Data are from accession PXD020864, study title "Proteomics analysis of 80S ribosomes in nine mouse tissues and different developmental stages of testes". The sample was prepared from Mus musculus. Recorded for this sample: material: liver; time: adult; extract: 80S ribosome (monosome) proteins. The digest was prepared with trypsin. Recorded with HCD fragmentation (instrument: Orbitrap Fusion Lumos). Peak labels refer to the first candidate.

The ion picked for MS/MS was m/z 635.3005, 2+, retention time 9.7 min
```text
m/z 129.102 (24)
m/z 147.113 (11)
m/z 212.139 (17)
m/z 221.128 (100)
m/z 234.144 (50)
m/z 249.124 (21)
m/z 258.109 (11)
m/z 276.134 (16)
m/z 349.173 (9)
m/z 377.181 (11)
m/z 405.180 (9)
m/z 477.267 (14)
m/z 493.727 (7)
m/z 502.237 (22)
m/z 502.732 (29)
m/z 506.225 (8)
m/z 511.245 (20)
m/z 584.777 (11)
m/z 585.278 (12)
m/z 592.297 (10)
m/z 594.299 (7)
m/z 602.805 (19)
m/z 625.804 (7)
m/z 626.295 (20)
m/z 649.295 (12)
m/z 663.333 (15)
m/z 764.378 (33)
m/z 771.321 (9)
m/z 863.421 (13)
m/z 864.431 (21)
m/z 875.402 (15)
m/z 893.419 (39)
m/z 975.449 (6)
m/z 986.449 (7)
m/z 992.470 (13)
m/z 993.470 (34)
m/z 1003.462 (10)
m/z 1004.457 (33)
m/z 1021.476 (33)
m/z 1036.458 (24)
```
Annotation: 147.113 -> y1+ +K, 234.144 -> y2+ +S, 349.173 -> y3+ +D, 477.267 -> y4+ +K, 592.297 -> y5+ +D, 663.333 -> y6+ +A, 764.378 -> y7+ +T, 893.419 -> y8+ +E, 1021.476 -> y9+ +Q, 511.245 -> y9++, 584.777 -> y10++ +F, 249.124 -> b2+ +TF, 377.181 -> b3+ +Q, 506.225 -> b4+ +E, 1036.458 -> b9+, 129.102 -> y1-H2O+, 875.402 -> y8-H2O+, 1003.462 -> y9-H2O+, 1004.457 -> y9-NH3+, 502.237 -> y9-H2O++, 502.732 -> y9-NH3++, 221.128 -> a2+, 626.295 -> prec-H2O++, 258.109 -> internal QE, 276.134 -> internal FQ, 405.180 -> internal FQE, 585.278 -> y10++ isotope
Best candidate: TFQETADKDSK
Probability: 99%
Modifications: none
Elemental formula: C53H84N14O22
Intensity explained: 78%
Taxon: Mus musculus
Order taken from the database: none